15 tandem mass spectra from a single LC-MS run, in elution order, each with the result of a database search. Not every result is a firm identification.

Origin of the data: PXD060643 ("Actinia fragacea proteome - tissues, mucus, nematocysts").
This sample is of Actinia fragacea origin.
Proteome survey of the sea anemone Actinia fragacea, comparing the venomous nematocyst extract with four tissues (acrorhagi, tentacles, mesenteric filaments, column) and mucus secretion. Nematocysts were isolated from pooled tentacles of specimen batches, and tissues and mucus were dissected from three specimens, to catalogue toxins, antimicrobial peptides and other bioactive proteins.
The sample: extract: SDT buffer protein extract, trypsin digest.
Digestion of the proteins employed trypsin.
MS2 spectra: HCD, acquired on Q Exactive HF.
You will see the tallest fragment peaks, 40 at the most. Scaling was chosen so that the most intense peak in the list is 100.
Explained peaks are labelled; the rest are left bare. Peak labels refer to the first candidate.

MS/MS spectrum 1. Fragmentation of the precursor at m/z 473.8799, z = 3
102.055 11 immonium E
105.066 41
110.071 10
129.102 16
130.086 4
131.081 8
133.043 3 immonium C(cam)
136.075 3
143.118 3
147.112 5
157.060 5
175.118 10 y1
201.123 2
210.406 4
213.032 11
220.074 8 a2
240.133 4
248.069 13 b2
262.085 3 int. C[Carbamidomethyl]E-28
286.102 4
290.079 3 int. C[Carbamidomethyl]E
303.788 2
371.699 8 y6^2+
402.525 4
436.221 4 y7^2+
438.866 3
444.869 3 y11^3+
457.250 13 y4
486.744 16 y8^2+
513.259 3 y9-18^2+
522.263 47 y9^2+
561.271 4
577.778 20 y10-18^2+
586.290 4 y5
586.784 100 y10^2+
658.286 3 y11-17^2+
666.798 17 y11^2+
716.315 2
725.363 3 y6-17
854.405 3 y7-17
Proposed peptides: {"SC[Carbamidomethyl]EATEREPNAR": "very high, 99%"}
Modified residues: carbamidomethylation on C2
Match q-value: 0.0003
Observed mass: 1418.618 Da

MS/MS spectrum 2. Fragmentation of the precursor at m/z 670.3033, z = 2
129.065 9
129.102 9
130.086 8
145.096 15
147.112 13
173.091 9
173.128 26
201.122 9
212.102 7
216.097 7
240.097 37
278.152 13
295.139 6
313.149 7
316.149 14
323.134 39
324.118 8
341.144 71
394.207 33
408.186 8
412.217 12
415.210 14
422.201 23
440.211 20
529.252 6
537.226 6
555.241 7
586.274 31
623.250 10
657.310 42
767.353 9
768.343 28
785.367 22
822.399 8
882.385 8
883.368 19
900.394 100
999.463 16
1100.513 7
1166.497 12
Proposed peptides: no reliable match
Observed mass: 1338.592 Da

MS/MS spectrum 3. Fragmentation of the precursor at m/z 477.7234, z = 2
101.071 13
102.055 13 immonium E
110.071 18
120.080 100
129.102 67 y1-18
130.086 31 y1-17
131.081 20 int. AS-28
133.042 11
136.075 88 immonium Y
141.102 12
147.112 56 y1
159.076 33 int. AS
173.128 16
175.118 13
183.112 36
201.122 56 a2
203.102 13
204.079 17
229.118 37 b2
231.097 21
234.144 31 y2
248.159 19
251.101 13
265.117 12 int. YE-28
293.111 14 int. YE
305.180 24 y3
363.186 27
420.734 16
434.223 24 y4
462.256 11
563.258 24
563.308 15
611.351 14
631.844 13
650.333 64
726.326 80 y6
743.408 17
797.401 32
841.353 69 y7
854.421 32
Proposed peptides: {"LDYEEASK": "very high, 99%"}
Modified residues: none
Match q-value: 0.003
Observed mass: 953.432 Da

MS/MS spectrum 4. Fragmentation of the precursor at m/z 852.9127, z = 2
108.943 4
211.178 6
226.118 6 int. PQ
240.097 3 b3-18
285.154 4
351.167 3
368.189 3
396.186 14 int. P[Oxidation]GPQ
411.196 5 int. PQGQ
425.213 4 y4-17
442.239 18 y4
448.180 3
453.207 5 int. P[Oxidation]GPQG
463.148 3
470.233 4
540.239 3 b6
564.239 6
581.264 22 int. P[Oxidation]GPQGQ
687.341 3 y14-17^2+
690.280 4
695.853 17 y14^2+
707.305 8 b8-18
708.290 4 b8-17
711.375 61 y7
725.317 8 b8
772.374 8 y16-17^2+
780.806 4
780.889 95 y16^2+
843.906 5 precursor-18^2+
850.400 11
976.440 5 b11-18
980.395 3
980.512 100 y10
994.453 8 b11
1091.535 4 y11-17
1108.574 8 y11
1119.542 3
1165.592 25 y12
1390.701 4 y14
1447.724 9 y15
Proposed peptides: {"GSP[Oxidation]GPQGQP[Oxidation]GVP[Oxidation]GVP[Oxidation]GPR": "very low, 35%"}
Observed mass: 1703.811 Da

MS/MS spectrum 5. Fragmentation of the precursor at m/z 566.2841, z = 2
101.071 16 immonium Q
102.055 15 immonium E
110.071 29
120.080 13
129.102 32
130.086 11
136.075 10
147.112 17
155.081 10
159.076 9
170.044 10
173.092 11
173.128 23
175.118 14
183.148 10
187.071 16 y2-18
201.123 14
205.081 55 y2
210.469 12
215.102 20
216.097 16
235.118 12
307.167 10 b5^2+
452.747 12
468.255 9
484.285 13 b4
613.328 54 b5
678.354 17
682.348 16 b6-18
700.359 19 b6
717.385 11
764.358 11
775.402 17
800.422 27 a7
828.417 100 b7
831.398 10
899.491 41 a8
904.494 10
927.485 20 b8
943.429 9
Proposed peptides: {"VRDLESQVDA": "very high, 99%"}
Modified residues: none
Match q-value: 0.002
Observed mass: 1130.554 Da

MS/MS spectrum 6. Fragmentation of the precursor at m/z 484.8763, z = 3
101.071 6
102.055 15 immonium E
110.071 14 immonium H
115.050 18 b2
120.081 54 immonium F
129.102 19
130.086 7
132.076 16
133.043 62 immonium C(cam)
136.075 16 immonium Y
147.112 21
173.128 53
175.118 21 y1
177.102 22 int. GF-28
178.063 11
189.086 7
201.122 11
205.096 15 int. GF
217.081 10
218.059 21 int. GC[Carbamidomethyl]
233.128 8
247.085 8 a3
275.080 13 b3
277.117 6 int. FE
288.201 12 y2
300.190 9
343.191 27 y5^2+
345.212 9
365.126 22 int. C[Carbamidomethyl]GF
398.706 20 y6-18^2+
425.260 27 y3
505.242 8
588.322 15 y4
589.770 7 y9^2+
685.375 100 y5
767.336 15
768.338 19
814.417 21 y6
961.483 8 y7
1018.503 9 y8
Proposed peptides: {"GGC[Carbamidomethyl]C[Carbamidomethyl]GFEPYHIR": "very high, 99%"}
Modified residues: carbamidomethylation on C3 and carbamidomethylation on C4
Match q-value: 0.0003
Observed mass: 1451.607 Da

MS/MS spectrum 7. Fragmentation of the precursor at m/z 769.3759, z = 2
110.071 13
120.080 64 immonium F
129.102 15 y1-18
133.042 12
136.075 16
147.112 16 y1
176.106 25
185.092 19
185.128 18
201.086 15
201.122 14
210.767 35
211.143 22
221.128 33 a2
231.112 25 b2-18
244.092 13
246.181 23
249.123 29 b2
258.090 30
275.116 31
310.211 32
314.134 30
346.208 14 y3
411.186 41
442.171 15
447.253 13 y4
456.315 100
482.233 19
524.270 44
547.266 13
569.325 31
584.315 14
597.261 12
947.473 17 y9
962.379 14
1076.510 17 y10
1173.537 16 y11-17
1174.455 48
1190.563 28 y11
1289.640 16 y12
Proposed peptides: {"FTVNENTGDITAQK": "very high, 99%"}
Modified residues: none
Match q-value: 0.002
Observed mass: 1536.737 Da

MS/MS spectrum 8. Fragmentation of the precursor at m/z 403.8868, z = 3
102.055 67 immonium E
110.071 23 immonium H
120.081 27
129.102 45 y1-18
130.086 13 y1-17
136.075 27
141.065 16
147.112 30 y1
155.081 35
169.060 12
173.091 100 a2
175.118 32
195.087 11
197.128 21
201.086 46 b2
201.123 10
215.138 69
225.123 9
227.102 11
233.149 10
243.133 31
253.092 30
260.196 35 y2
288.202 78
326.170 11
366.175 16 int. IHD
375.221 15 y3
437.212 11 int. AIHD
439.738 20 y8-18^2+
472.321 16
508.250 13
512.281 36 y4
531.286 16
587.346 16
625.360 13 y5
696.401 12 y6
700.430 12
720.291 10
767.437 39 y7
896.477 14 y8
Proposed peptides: {"AELEAAIHDLK": "very high, 99%"}
Modified residues: none
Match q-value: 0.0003
Observed mass: 1208.639 Da

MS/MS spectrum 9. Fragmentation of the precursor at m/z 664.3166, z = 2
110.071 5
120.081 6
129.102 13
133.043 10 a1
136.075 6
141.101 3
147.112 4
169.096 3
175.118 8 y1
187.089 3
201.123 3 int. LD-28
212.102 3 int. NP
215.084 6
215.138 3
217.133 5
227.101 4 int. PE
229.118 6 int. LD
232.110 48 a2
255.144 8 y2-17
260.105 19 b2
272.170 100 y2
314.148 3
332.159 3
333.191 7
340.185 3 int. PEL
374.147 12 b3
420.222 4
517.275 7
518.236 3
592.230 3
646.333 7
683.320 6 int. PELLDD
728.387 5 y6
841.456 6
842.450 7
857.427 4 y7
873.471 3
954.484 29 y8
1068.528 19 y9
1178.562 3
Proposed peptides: {"C[Carbamidomethyl]VNPELLDDPR": "very high, 99%"}
Modified residues: carbamidomethylation on C1
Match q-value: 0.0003
Observed mass: 1326.619 Da

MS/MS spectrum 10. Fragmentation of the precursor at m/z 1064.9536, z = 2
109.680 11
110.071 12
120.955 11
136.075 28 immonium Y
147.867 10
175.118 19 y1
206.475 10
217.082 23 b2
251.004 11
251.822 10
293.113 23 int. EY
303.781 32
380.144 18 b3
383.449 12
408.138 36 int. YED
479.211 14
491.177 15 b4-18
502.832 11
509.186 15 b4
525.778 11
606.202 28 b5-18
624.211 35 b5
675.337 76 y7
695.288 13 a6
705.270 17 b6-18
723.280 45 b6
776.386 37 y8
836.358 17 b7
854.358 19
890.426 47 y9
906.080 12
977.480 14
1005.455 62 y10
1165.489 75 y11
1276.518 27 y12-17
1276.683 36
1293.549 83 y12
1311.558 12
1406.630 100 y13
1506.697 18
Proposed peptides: {"SEYEDVLQC[Carbamidomethyl]N[Deamidated]NTPSSGTAR": "high, 95%"}
Modified residues: carbamidomethylation on C9 and deamidation on N10
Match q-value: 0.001
Observed mass: 2127.893 Da

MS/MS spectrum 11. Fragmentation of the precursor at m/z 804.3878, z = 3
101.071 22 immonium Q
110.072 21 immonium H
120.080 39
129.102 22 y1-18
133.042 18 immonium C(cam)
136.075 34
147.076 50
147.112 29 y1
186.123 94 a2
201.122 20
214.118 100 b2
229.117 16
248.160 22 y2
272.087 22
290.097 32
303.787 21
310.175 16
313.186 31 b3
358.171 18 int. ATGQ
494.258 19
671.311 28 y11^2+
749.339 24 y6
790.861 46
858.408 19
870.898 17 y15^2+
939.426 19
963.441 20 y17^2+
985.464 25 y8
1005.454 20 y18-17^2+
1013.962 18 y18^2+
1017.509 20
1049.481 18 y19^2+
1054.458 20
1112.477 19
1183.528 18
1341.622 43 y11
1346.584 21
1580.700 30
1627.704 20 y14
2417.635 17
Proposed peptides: {"NVVATGQIGNDPC[Carbamidomethyl]VHVWDAETK with an M+1 precursor": "very high, 99%"}
Modified residues: carbamidomethylation on C13
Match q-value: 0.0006
Observed mass: 2410.142 Da (M+1 peak)

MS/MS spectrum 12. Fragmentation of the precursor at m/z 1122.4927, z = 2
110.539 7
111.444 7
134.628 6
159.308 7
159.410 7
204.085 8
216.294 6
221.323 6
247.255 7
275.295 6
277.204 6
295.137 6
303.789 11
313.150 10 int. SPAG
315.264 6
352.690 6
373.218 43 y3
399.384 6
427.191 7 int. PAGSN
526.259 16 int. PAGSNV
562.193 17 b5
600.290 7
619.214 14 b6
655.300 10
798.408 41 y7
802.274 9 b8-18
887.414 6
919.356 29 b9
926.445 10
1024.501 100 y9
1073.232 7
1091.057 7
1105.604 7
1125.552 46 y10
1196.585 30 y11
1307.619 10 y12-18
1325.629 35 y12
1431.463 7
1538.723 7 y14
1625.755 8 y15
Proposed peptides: {"C[Pyro-carbamidomethyl]YSPAGSNVEATPEPQAEPTR": "very low, 35%"}
Observed mass: 2242.971 Da

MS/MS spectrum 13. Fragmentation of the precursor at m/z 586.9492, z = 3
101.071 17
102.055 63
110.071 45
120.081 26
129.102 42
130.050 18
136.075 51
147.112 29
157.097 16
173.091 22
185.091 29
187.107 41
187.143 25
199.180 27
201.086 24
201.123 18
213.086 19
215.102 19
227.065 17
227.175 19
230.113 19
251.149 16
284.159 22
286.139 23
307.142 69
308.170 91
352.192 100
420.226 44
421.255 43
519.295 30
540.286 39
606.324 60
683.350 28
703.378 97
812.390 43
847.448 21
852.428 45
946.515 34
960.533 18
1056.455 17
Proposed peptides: no confident match
Observed mass: 1757.826 Da

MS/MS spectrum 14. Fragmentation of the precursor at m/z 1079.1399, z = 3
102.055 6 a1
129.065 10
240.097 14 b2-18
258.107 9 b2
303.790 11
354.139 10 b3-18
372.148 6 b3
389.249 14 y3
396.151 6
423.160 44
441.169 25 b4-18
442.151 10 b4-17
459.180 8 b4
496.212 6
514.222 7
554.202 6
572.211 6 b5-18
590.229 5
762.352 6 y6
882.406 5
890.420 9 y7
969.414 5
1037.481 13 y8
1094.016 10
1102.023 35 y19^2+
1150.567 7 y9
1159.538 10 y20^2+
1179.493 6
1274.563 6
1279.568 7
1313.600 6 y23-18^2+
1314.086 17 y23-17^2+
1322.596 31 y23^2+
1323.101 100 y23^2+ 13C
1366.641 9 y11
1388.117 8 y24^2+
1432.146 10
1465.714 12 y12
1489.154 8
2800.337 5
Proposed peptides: {"EQNSMPNDDP[Oxidation]ASHDTIVSEIFQEEDKNK with an M+2 precursor": "moderate, 65%", "EQNSMPNDDPASH[Oxidation]DTIVSEIFQEEDKNK with an M+2 precursor": "very low, 25%"}
The doubt is over which residue is modified.
Observed mass: 3234.398 Da (M+2 peak)

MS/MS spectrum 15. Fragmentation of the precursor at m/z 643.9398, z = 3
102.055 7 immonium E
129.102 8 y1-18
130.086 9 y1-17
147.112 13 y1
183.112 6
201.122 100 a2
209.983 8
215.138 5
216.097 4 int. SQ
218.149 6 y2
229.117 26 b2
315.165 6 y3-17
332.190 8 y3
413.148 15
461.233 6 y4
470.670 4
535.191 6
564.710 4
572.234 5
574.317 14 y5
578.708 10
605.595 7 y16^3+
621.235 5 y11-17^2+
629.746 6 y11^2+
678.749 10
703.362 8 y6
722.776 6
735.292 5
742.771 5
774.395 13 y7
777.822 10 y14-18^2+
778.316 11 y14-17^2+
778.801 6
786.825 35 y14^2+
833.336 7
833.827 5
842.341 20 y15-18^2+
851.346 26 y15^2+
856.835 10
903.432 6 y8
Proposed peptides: {"DLESQVDAMEAELENAK with a calcium ion in place of two protons (+37.947 Da) (unlocalised)": "high, 90%"}
Observed mass: 1928.798 Da